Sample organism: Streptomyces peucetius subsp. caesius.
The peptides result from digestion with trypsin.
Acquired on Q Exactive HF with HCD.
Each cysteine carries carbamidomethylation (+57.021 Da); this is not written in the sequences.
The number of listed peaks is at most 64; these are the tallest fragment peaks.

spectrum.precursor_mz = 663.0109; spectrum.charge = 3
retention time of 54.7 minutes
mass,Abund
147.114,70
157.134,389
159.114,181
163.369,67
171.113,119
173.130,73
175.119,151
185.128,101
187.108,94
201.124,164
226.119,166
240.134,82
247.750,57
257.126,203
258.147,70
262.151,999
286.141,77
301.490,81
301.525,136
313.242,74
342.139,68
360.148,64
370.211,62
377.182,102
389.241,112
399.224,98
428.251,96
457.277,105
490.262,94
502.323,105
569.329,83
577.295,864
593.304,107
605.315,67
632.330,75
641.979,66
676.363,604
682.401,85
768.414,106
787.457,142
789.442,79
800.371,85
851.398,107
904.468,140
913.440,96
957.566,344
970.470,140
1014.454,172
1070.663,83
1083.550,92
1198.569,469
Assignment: ALYEEHGLGLDIVSIDSR (confident)
Modifications: none
Chemical formula: C87H139N23O30
Calculated mass: 1986.0058 Da
Precursor mass error: +2.5 ppm
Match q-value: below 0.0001
Organism: Streptomyces peucetius
Order not fixed by the main ion series: A1-L2, Y3-G7
Fragment annotation:
ion	m/z
y(2)	262.151
y(5)	577.295
y(6)	676.363
b(11)	1198.569
a(2)	157.134
internal VS-CO	159.114
internal SI	201.124
y(1)	175.119
y(8)	904.468
b(9)	970.470
internal GL	171.113
y(3)	377.182
b(2)	185.128
internal LGLD	399.224
b(8)	913.440
internal VS	187.108
y(4)	490.262
b(10)	1083.550
b(7)	800.371
y(7)	789.442
internal GLD	286.141
internal SI-CO	173.130
y(3)-NH3	360.148